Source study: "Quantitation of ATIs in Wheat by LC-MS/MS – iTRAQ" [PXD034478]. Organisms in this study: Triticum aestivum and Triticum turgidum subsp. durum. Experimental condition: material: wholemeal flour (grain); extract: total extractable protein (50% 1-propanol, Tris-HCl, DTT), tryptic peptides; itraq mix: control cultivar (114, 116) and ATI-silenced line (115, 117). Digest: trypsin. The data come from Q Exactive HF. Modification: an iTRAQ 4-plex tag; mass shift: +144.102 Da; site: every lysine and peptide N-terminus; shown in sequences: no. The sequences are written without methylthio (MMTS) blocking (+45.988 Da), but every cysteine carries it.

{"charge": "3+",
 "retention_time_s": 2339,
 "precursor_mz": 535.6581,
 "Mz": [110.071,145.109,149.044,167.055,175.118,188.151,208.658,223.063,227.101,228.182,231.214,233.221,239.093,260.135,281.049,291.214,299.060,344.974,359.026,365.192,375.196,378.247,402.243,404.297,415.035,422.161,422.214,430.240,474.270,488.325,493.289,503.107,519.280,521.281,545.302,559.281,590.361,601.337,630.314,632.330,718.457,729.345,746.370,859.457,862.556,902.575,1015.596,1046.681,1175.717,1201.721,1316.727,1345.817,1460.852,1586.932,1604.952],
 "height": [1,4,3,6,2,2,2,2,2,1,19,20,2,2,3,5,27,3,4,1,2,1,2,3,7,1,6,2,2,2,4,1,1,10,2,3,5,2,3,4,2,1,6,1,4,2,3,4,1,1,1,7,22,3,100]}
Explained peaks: {"291.214": "y1", "404.297": "y2", "590.361": "y4", "862.556": "y5", "488.325": "y6++", "1046.681": "y7", "1175.717": "y8", "1345.817": "y10", "260.135": "b1", "430.240": "b3", "559.281": "b4", "630.314": "b5", "1015.596": "b7", "601.337": "b9++", "402.243": "a3", "1604.952": "parent", "145.109": "cleaved tag"}
Call: DGLEALKGELK
Chance of being right: 90%
Other contenders: none close
Modified residues: only the fixed ones
Formula: C63[13C]9H125N16[15N]3O21
Monoisotopic mass: 1603.9510 Da
Error: +0.9 ppm
Explained intensity: 46%
Bond coverage: 8 of 10
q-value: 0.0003
Precursor neutral mass: 1603.952 Da
Order not fixed by the main ion series: G2-L3, G8-E9
Further peaks fit a co-eluting peptide: GYGVPELNSAVAER [z=3] - y1 175.118, b2 365.192, y3 375.196, b3 422.214, b4 521.281, y5 545.302, y6 632.330, y7 746.370, y8 859.457